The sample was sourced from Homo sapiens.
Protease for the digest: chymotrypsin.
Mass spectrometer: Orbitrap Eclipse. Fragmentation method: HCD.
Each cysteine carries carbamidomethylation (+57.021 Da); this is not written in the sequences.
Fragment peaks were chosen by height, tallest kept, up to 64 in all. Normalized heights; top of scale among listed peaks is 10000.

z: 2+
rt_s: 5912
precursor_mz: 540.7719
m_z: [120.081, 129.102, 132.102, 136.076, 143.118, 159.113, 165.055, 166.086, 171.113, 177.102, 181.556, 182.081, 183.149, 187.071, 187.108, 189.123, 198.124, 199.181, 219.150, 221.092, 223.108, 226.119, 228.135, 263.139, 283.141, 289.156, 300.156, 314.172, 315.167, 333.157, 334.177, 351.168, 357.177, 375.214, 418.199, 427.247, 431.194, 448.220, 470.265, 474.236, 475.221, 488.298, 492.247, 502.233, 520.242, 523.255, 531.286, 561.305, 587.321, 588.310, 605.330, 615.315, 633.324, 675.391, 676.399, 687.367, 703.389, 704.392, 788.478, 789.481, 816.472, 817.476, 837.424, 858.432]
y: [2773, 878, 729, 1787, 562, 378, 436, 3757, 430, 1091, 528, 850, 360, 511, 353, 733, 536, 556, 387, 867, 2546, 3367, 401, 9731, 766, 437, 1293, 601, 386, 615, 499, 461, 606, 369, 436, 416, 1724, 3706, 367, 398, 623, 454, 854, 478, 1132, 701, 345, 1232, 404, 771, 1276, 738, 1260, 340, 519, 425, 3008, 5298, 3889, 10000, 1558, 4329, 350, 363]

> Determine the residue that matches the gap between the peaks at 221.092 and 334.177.
Subtraction gives 113.085, which matches the residue mass of leucine or isoleucine (L/I) (113.084).

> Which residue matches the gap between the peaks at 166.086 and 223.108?
Gap of 57.022 observed, consistent with residue mass 57.021 for glycine (G).

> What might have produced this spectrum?
YGLGELPQGF
Posterior probability: 99%

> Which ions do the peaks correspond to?
120.081: F immonium
136.076: Y immonium
166.086: y1
221.092: b2
223.108: y2
228.135: GLG internal
283.141: PQG internal
300.156: LGE internal
333.157: y3-18
334.177: b3
351.168: y3
357.177: GLGE internal
431.194: y4-17
448.220: y4
492.247: a5
502.233: b5-18
520.242: b5
561.305: y5
605.330: a6
615.315: b6-18
633.324: b6
858.432: b8